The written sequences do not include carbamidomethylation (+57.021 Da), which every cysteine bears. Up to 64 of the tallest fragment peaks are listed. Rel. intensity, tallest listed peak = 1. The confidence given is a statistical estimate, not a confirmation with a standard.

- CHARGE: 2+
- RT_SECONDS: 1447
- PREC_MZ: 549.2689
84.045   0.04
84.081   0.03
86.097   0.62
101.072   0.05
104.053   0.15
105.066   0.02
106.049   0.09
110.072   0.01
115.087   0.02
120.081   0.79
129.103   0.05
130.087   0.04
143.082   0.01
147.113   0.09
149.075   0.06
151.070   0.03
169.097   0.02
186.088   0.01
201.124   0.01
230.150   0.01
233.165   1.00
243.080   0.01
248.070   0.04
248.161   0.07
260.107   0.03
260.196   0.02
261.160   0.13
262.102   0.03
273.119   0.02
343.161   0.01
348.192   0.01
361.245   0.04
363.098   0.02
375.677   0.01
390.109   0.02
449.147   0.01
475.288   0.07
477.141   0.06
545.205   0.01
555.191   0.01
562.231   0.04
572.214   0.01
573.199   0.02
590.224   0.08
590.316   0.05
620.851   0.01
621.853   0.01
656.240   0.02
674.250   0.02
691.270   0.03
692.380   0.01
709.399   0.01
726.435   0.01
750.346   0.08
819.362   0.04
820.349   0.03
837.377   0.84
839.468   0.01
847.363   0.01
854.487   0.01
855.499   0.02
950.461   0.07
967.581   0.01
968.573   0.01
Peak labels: 84.081 (imm. K-NH3), 86.097 (imm. L/I), 120.081 (imm. F), 129.103 (y(1)-H2O+), 130.087 (y(1)-NH3+), 147.113 (y(1)+), 201.124 (int. IS), 230.150 (y(2)-H2O+), 233.165 (a(2)+), 248.070 (int. SC), 248.161 (y(2)+), 261.160 (b(2)+), 343.161 (int. DNL), 348.192 (b(3)+), 361.245 (y(3)+), 363.098 (int. SCD), 375.677 (y(6)++), 390.109 (int. CDN), 475.288 (y(4)+), 477.141 (int. SCDN), 590.316 (y(5)+), 750.346 (y(6)+), 819.362 (y(7)-H2O+), 820.349 (y(7)-NH3+), 837.377 (y(7)+), 950.461 (y(8)+)
ID: FISCDNLTK (prob. 0.99)
Error: +0.9 ppm
Matched intensity: 81%
Bonds covered: 8 of 8
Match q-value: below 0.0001
Protein's organism: Photorhabdus laumondii
Neutral mass: 1096.523 Da

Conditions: The sample was prepared from Photorhabdus laumondii. The peptides come from proteins digested with trypsin. Measurements were performed with Q Exactive as the instrument.